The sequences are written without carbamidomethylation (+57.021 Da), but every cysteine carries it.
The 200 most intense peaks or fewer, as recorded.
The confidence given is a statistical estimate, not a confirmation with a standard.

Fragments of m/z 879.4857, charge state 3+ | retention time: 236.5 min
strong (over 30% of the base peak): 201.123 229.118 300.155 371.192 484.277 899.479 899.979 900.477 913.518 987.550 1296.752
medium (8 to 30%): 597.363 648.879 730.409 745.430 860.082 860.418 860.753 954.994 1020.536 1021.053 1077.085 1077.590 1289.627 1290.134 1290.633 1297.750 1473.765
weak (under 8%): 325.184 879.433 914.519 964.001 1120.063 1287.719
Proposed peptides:
#1 DIAAIILEPVQGEGGFLPAPKELMK | possible
#2 DIAAIIIEPVQGEGGFLPAPKELMK | possible
The I/L forms fit the peaks equally well.
Marked peaks, taking the likeliest candidate: y6 (745.430); y8 (913.518); y12 (1287.719); y14 (1473.765); y17++ (899.479); y18++ (964.001); y19++ (1020.536); y20++ (1077.085); b2 (229.118); b3 (300.155); b4 (371.192); b5 (484.277); b6 (597.363); y18-H2O++ (954.994); a2 (201.123); int PVQ (325.184); y17++ iso1 (899.979); y17++ iso2 (900.477); y8 iso1 (914.519); y20++ iso1 (1077.590)

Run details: Sample source (organism): Pseudomonas putida KT2440. Experimental condition: strain: PaW85 (KT2440 isogenic); material: whole cells; genotype: rluA deletion; medium: M9 glucose + casamino acids; time: mid-log phase. Protease used: trypsin. Instrument | LTQ Orbitrap XL.